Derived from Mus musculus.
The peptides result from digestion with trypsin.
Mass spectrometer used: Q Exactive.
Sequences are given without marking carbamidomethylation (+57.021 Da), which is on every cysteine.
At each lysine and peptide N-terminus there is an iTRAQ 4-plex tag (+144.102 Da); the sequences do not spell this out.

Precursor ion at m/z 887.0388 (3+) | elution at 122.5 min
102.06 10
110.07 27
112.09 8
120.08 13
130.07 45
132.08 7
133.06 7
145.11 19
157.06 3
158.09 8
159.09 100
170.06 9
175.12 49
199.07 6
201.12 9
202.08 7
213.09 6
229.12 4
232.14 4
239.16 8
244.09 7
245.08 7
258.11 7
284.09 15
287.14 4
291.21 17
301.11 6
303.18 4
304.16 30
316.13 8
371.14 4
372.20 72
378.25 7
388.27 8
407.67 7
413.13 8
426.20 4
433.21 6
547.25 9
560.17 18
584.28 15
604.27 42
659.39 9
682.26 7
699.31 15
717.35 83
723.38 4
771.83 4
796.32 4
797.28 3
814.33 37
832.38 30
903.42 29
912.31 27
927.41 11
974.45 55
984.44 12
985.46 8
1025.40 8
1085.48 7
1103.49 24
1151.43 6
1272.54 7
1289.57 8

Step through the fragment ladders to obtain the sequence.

For the precursor at m/z 887.0388 in charge state 3+, the neutral mass is 2658.095 Da.

y-ion series, C-terminus onward, starting at 19.018 (water plus a proton):
y1 175.12: +156.10 = R
y2 304.16: +129.04 = E
y3 433.21: +129.05 = E
y4 547.25: +114.04 = N
y5 604.27: +57.02 = G
y6 717.35: +113.08 = L/I
y7 832.38: +115.03 = D
y8 903.42: +71.04 = A
y9 974.45: +71.03 = A
y10 1103.49: +129.04 = E
y11 1289.57: +186.08 = W
Interval from the last y ion to the full peptide (MH+): 1369.53 = an unassigned stretch

b series, read from the N-terminus, beginning at a proton (1.007):
b1 232.14: +231.13 = S with the terminal +144.10
b2 303.18: +71.04 = A
b? 682.26: +379.08 = an unassigned stretch
b? 797.28: +115.02 = D
b? 912.31: +115.03 = D
b? 1025.40: +113.09 = L/I

Joining the ladders at b 1025.40 and y 1289.57: 345.14 = an unassigned stretch

What the steps support is SA<gap 379.08>DDL<gap 345.14>WEAADLGNEER; they leave the rest open. Leu and Ile weigh the same, so both are written L.

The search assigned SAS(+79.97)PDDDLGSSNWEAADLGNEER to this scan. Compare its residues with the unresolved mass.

The gap of 379.08 is S(+79.97)PD, calculated 379.078.
The gap of 345.14 is GSSN, calculated 345.128.
The whole peptide comes to 2658.084 Da, against 2658.095 measured.

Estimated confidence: confident
What each peak is: 102.06 -> immonium E; 112.09 -> immonium R-NH3; 145.11 -> cleaved tag; 158.09 -> y1-NH3; 159.09 -> immonium W; 175.12 -> y1; 201.12 -> int DL-CO; 202.08 -> int SN; 213.09 -> int PD; 229.12 -> int DL; 232.14 -> b1; 244.09 -> int NE; 258.11 -> int AAD; 287.14 -> y2-NH3; 301.11 -> int GNE; 303.18 -> b2; 304.16 -> y2; 316.13 -> int WE; 372.20 -> b3-H3PO4; 433.21 -> y3; 547.25 -> y4; 584.28 -> b5-H3PO4; 604.27 -> y5; 682.26 -> b5; 699.31 -> b6-H3PO4; 717.35 -> y6; 797.28 -> b6; 814.33 -> b7-H3PO4; 832.38 -> y7; 903.42 -> y8; 912.31 -> b7; 927.41 -> b8-H3PO4; 974.45 -> y9; 984.44 -> b9-H3PO4; 1025.40 -> b8; 1085.48 -> y10-H2O; 1103.49 -> y10; 1151.43 -> b10-H2O; 1272.54 -> b12-H3PO4; 1289.57 -> y11